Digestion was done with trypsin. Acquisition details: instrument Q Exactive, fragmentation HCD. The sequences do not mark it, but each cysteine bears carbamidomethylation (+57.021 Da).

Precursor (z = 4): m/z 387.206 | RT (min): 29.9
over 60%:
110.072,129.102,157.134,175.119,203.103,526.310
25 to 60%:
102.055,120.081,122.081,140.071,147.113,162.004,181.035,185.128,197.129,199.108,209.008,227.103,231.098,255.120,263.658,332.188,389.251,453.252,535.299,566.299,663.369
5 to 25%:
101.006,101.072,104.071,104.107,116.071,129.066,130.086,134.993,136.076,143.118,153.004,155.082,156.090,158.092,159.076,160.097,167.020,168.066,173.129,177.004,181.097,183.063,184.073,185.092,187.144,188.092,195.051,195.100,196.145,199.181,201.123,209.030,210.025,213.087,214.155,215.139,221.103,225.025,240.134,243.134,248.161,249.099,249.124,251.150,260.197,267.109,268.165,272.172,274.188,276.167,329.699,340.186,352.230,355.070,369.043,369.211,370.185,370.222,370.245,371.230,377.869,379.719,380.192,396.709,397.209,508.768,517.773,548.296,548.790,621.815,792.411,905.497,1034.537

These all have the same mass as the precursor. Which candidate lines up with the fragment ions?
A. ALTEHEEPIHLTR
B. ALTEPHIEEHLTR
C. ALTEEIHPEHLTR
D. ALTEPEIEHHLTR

ALTEPEIEHHLTR, candidate D. Ion matches (b and y): 9 for A, 10 for B, 8 for C and 16 for D.

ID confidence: very strong, 99%
Peaks accounted for: {"a2": 157.134, "immonium H": 110.072, "y4": 526.310, "y1": 175.119, "y5^2": 332.188, "y3": 389.251, "b2": 185.128, "immonium E": 102.055, "y5": 663.369, "y9^2": 566.299, "y4^2": 263.658, "y7^2": 453.252, "y2": 276.167, "y8-H2O^2": 508.768, "y9^3": 377.869, "y6": 792.411, "y7": 905.497, "b4-H2O": 397.209, "y8^2": 517.773, "y6^2": 396.709, "b3-H2O": 268.165, "int. PEI": 340.186, "y1-NH3": 158.092, "y8": 1034.537, "int. IEH": 380.192, "y10-H2O^2": 621.815}